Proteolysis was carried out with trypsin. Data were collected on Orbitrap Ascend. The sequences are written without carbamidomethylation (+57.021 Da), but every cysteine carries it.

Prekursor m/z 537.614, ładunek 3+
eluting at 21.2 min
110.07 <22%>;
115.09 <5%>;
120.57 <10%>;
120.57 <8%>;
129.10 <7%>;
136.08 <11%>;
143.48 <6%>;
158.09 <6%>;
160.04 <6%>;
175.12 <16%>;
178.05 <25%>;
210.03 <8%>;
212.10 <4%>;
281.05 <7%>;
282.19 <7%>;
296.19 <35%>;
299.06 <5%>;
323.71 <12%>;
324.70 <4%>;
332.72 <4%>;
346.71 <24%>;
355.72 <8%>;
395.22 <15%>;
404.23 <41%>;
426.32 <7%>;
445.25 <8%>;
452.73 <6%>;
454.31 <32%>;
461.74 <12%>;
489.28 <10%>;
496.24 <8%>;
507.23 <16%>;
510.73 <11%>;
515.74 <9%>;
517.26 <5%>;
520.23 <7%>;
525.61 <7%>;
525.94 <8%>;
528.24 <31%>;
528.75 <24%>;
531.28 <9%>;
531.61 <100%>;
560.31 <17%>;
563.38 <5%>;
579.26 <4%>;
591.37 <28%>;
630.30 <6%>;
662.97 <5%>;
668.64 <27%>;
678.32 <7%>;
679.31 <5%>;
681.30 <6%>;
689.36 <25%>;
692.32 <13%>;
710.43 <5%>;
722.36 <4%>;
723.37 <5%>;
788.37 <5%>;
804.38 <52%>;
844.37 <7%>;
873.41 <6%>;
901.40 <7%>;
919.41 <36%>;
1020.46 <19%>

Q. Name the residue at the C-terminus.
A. R, that is, arginine.

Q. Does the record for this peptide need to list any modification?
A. Yes. Mods: deamidation on N7.

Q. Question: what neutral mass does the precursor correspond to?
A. Neutral mass = 3 × (m/z − 1.00728) = 1609.820 Da.

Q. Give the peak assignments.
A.
y1+ +R 175.12
y4+ +TNV 489.28
y5+ +A 560.31
y6+ +E 689.36
y7+ +D 804.38
y8+ +N(deam) 919.41
y9+ +T 1020.46
y9++ 510.73
y10++ +H 579.26
b4+ 454.31
b5+ +H 591.37
b5++ 296.19
b6++ +T 346.71
b7++ +N(deam) 404.23
b8++ +D 461.74
y1-NH3+ 158.09
y8-H2O+ 901.40
b7-H2O++ 395.22
b8-H2O++ 452.73
b9-H2O++ 517.26
a4+ 426.32
a5+ 563.38
prec-H2O+++ 531.61
Imm-H 110.07

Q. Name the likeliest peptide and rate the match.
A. RLLAHTN(deam)DEATNVR
Assignment confidence: secure

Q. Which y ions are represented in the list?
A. y1, y4, y5, y6, y7, y8, y9 and y10.

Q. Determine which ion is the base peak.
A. m/z: 531.61 | Ion: prec-H2O+++ | Description: the whole peptide after loss of water